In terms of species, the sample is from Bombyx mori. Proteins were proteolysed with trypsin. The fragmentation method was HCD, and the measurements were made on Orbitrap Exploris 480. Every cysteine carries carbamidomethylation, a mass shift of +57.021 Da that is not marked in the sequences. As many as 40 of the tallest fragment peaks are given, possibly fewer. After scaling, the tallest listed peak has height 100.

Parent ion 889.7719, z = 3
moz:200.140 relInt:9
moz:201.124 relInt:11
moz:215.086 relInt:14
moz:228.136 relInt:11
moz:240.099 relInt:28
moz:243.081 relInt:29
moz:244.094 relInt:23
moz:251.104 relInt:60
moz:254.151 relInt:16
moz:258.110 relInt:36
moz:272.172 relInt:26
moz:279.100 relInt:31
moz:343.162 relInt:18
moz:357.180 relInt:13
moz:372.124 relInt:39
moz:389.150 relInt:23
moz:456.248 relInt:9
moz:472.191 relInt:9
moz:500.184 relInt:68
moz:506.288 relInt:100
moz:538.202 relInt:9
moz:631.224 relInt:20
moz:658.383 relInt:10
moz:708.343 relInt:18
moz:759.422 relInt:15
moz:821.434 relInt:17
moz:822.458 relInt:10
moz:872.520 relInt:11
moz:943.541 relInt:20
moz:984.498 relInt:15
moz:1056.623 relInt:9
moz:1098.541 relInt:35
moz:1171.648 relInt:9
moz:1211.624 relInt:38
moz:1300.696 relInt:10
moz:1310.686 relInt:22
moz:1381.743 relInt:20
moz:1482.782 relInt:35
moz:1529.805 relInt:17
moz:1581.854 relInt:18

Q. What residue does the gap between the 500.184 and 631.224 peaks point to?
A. Subtraction gives 131.040, which matches the residue mass of methionine (M) (131.040).

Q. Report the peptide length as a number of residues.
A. Its length is 23 residues.

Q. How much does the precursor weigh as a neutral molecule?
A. 2666.294 Da, the result of (m/z minus 1.00728) times 3.

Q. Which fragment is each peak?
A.
272.172	y2+
506.288	y4+
708.343	y6+
821.434	y7+
984.498	y8+
1098.541	y9+
1211.624	y10+
1310.686	y11+
1381.743	y12+
1482.782	y13+
1581.854	y14+
243.081	b2+
372.124	b3+
500.184	b4+
631.224	b5+
215.086	a2+
472.191	a4+
200.140	internal QV-CO
201.124	internal VT
228.136	internal QV
240.099	internal EQ-H2O
244.094	internal DQ
258.110	internal EQ
343.162	internal DQV
357.180	internal LDQ
389.150	internal MEQ
456.248	internal LDQV

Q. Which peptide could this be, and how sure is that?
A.
1) (-17.03)-QMEQMLDQVVTAVLNYLSDPHPR (prob. 99%)
Further peaks fit a co-eluting peptide: DYFTNLASLLTQEDIALTHFNLK, 3+, precursor 889.80. Ions: b2+ 279.100, y6+ 759.422, y8+ 943.541, y9+ 1056.623, y10+ 1171.648, y11+ 1300.696, y13+ 1529.805